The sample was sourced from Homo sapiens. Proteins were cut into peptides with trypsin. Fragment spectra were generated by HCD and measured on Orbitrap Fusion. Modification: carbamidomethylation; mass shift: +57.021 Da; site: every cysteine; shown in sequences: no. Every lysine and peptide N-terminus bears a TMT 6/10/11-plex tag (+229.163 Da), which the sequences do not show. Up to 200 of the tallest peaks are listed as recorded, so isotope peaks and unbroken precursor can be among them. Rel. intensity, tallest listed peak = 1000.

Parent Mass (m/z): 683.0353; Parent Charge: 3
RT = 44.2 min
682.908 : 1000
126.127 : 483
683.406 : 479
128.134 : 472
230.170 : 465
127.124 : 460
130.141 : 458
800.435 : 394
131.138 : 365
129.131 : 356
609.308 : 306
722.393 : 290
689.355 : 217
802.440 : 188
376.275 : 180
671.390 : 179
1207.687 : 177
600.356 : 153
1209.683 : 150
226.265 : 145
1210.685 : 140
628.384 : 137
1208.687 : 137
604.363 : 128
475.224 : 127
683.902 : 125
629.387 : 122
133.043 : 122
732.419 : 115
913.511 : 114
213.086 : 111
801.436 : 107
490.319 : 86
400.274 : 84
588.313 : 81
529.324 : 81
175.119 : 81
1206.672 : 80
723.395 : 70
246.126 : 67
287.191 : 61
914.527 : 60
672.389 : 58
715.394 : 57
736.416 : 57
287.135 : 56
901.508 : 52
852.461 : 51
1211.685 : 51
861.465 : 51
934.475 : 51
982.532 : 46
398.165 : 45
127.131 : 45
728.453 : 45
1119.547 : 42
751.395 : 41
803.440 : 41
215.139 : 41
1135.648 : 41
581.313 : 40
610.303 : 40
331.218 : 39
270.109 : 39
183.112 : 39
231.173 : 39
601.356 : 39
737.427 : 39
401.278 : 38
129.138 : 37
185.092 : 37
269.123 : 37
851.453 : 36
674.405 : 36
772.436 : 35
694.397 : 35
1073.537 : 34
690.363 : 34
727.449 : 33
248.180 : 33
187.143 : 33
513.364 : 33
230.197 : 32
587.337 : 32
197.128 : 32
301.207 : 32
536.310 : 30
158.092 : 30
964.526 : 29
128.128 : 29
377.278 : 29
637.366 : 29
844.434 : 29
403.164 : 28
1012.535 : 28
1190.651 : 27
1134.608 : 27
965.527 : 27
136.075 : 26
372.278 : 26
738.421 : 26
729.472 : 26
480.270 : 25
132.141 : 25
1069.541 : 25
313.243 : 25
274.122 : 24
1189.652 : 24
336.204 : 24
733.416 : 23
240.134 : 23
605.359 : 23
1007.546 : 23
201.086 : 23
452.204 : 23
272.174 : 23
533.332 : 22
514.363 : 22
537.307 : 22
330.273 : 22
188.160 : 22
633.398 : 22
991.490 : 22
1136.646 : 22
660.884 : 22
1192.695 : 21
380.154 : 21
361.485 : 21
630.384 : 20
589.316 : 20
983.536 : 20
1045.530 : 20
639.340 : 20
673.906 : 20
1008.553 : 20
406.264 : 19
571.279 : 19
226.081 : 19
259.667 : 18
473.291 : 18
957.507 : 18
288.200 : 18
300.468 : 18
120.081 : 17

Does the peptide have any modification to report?
No modifications to list.

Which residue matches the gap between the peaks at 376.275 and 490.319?
The match is asparagine (N): gap 114.044, residue mass 114.043.

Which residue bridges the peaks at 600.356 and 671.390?
Gap of 71.034 observed, consistent with residue mass 71.037 for alanine (A).

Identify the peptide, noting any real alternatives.
- AVEAAELCLEQNNK (near certain, 99%)

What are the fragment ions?
m/z 126.127: reporter ion
m/z 128.134: reporter ion
m/z 230.170: tag ion
m/z 127.124: reporter ion
m/z 130.141: reporter ion
m/z 800.435: b6
m/z 131.138: reporter ion
m/z 129.131: reporter ion
m/z 376.275: y1
m/z 671.390: b5
m/z 600.356: b4
m/z 604.363: y3
m/z 133.043: C(cam) immonium
m/z 732.419: y4
m/z 913.511: b7
m/z 801.436: b6 13C
m/z 490.319: y2
m/z 400.274: b2
m/z 529.324: b3
m/z 672.389: b5 13C
m/z 715.394: y4-NH3
m/z 861.465: y5
m/z 127.131: reporter ion
m/z 231.173: tag ion 13C
m/z 601.356: b4 13C
m/z 401.278: b2 13C
m/z 129.138: reporter ion
m/z 772.436: a6
m/z 1073.537: b8
m/z 587.337: y3-NH3
m/z 301.207: b1
m/z 128.128: reporter ion
m/z 377.278: y1 13C
m/z 844.434: y5-NH3
m/z 403.164: internal ELC
m/z 372.278: a2
m/z 132.141: reporter ion 13C
m/z 733.416: y4 13C
m/z 473.291: y2-NH3
m/z 957.507: y6-NH3

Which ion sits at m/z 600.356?
The peak at m/z 600.356 comes from b4, that is, the first 4 residues (AVEA), charge 1+.

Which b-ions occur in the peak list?
b1, b2, b3, b4, b5, b6, b7 and b8.

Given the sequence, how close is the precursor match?
The deviation from the calculated m/z of 683.0347 is +0.9 ppm.